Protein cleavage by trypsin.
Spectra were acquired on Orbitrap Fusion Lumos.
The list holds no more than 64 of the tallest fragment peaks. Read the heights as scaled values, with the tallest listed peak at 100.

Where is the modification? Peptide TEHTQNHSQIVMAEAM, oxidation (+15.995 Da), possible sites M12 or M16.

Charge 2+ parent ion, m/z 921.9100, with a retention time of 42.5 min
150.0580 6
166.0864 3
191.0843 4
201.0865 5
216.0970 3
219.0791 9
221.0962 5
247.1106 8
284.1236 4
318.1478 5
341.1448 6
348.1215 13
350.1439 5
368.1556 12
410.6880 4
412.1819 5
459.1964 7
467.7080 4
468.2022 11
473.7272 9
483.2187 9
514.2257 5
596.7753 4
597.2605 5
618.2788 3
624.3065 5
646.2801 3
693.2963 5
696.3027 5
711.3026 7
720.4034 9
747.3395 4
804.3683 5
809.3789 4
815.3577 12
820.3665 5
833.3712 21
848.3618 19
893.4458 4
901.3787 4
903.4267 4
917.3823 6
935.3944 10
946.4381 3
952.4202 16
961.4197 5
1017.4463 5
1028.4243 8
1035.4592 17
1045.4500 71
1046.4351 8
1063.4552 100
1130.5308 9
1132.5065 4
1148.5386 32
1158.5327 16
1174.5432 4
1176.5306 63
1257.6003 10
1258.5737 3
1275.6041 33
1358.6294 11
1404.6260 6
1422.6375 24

y1 at 150.0580, y2 at 221.0962 and b12 at 1422.6375 can be explained by M12 but not by M16. site: M12 | peptide: TEHTQNHSQIVM[Oxidation]AEAM.

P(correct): 99%
Interpreted peaks:
- y1, 150.06
- M[Oxidation]A-CO internal, 191.08
- AE internal, 201.09
- SQ internal, 216.10
- M[Oxidation]A internal, 219.08
- y2, 221.10
- VM[Oxidation] internal, 247.11
- VM[Oxidation]A internal, 318.15
- M[Oxidation]AE internal, 348.12
- b3, 368.16
- b8-H2O²⁺, 459.20
- b8²⁺, 468.20
- b5, 597.26
- b6-H2O, 693.30
- b6, 711.30
- b13²⁺, 747.34
- a7, 820.37
- b7, 848.36
- b8-H2O, 917.38
- b8, 935.39
- a9, 1035.46
- b9-H2O, 1045.45
- b9-NH3, 1046.44
- b9, 1063.46
- y10, 1132.51
- a10, 1148.54
- b10-H2O, 1158.53
- b10, 1176.53
- b11-H2O, 1257.60
- b11-NH3, 1258.57
- b11, 1275.60
- b12-H2O, 1404.63
- b12, 1422.64